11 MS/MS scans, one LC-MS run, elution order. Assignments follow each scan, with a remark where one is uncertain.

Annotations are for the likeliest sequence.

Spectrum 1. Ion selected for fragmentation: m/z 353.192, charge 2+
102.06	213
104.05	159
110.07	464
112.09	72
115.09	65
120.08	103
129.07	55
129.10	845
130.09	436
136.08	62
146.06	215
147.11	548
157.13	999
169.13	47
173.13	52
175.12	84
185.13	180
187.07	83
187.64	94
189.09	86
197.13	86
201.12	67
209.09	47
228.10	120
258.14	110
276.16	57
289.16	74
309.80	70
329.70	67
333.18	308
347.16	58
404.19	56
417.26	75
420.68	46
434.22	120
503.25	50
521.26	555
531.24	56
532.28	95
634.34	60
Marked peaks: 147.11 [y1+]; 276.16 [y2+]; 333.18 [y3+]; 434.22 [y4+]; 521.26 [y5+]; 634.34 [y6+]; 185.13 [b2+]; 129.10 [y1-H2O+]; 130.09 [y1-NH3+]; 258.14 [y2-H2O+]; 503.25 [y5-H2O+]; 157.13 [a2+]; 173.13 [LS-CO internal]; 187.07 [GE internal]; 189.09 [ST internal]; 201.12 [LS internal]; 102.06 [Imm-E]
Suggested sequence: ALSTGEK
Conf.: secure, 98%
Monoisotopic mass: 704.3705 Da | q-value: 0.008

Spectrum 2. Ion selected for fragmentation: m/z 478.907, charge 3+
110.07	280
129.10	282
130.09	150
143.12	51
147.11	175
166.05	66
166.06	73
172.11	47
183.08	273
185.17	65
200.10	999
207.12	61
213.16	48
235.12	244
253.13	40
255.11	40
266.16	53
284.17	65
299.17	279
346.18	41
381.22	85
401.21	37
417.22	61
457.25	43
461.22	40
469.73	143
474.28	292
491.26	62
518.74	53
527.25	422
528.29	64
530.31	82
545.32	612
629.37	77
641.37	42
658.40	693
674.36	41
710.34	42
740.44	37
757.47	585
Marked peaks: -
Suggested sequence: unidentified
A peptide near this m/z would explain some peaks: AQVLAGGRGK [z=2] - 147.11 [y1+]; 200.10 [b2+]; 299.17 [b3+]; 474.28 [y5+]; 545.32 [y6+]; 658.40 [y7+]; 757.47 [y8+]

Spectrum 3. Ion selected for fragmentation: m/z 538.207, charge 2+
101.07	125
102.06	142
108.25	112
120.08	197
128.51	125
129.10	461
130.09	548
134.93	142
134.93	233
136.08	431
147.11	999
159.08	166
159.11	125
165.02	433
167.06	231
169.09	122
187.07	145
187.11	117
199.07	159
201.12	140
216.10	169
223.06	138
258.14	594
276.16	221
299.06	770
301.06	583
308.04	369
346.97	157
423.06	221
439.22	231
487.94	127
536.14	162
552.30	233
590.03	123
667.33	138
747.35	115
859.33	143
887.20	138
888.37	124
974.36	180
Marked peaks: -
Suggested sequence: no confident match

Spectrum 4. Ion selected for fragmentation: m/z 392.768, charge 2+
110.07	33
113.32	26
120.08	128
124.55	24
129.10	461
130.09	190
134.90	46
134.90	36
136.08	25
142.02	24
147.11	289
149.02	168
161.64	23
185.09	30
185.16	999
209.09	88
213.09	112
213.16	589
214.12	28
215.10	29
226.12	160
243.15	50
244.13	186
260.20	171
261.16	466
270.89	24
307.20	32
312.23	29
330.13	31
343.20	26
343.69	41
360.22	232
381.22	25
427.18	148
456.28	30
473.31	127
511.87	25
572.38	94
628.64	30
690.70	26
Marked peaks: 147.11 [y1+]; 261.16 [y2+]; 360.22 [y3+]; 473.31 [y4+]; 572.38 [y5+]; 213.16 [b2+]; 312.23 [b3+]; 129.10 [y1-H2O+]; 130.09 [y1-NH3+]; 243.15 [y2-H2O+]; 244.13 [y2-NH3+]; 343.20 [y3-NH3+]; 456.28 [y4-NH3+]; 185.16 [a2+]; 214.12 [VN internal]
Suggested sequence: VIVLVNK
Conf.: probable, 85%
Monoisotopic mass: 783.5218 Da | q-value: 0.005

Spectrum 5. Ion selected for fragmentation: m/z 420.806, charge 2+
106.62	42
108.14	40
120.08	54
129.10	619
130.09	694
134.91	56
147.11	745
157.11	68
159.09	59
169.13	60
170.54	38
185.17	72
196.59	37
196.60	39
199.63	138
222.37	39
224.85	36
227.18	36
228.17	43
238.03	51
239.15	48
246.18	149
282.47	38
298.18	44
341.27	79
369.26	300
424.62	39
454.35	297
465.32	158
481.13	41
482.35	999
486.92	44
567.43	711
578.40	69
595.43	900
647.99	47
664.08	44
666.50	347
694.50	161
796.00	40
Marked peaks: 147.11 [y1+]; 246.18 [y2+]; 369.26 [b3+]; 482.35 [b4+]; 595.43 [b5+]; 694.50 [b6+]; 129.10 [y1-H2O+]; 130.09 [y1-NH3+]; 228.17 [y2-H2O+]; 239.15 [b2-NH3+]; 465.32 [b4-NH3+]; 578.40 [b5-NH3+]; 341.27 [a3+]; 454.35 [a4+]; 567.43 [a5+]; 666.50 [a6+]; 227.18 [IL internal]
Suggested sequence: RVILLVK
Conf.: uncertain, 60%

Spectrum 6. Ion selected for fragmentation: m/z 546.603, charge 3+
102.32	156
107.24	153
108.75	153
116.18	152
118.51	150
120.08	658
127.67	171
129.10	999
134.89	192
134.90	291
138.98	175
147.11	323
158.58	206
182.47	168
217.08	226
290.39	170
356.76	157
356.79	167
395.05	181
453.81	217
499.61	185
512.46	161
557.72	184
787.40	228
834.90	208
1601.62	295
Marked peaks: -
Suggested sequence: unidentified

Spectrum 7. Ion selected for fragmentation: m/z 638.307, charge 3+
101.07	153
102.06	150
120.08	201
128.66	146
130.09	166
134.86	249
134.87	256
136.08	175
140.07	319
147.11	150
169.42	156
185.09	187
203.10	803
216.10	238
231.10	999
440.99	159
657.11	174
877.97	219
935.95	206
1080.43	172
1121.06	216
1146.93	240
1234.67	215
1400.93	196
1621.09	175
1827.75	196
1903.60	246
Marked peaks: -
Suggested sequence: unknown

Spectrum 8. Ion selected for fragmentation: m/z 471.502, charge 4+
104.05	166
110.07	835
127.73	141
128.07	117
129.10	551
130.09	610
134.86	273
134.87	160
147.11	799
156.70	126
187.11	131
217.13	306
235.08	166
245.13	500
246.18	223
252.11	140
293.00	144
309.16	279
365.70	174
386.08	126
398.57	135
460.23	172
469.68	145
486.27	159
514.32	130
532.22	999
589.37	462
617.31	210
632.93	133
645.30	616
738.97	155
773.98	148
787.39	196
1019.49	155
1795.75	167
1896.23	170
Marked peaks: 147.11 [y1+]; 246.18 [y2+]; 589.37 [y5+]; 532.22 [b4+]; 645.30 [b5+]; 129.10 [y1-H2O+]; 130.09 [y1-NH3+]; 617.31 [a5+]; 217.13 [PF-CO internal]; 245.13 [PF internal]; 252.11 [NH internal]; 104.05 [Imm-M]; 110.07 [Imm-H]
Suggested sequence: MERDILADVNHPFVVK
Conf.: probable, 90%
Monoisotopic mass: 1881.9771 Da | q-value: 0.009

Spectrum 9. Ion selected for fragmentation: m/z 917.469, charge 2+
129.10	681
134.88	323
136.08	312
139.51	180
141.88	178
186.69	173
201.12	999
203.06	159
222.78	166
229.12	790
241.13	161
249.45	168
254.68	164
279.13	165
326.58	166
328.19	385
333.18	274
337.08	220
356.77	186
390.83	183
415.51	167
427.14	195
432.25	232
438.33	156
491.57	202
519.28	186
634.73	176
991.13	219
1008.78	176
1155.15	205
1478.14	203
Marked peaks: 333.18 [y3+]; 432.25 [y4+]; 519.28 [y5+]; 229.12 [b2+]; 328.19 [b3+]; 129.10 [y1-H2O+]; 201.12 [a2+]
Suggested sequence: DIVMSQSPSSLAVSVGEK
Conf.: probable, 90%
Monoisotopic mass: 1832.9190 Da | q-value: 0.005

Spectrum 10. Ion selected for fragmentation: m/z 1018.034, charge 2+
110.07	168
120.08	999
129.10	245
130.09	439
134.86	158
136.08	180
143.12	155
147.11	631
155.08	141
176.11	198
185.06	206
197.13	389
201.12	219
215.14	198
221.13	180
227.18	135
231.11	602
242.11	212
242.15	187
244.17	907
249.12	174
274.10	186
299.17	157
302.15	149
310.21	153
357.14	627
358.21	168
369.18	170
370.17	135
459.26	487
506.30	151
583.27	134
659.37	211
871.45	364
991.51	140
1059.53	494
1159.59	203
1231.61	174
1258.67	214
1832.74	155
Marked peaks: -
Suggested sequence: unknown

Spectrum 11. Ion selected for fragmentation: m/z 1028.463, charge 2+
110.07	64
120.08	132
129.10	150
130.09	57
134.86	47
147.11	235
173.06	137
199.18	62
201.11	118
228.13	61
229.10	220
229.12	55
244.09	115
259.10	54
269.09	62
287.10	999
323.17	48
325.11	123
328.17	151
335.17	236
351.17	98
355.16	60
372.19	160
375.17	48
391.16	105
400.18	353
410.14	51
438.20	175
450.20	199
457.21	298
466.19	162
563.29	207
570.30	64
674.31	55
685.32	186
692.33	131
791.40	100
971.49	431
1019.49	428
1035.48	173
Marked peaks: -
Suggested sequence: not identified

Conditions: Source organism: Mus musculus. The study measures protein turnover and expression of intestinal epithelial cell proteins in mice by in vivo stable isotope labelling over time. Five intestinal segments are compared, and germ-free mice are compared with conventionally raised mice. Experimental condition: treatment: germ-free. The proteins underwent trypsin digestion. MS2 fragmentation method: HCD.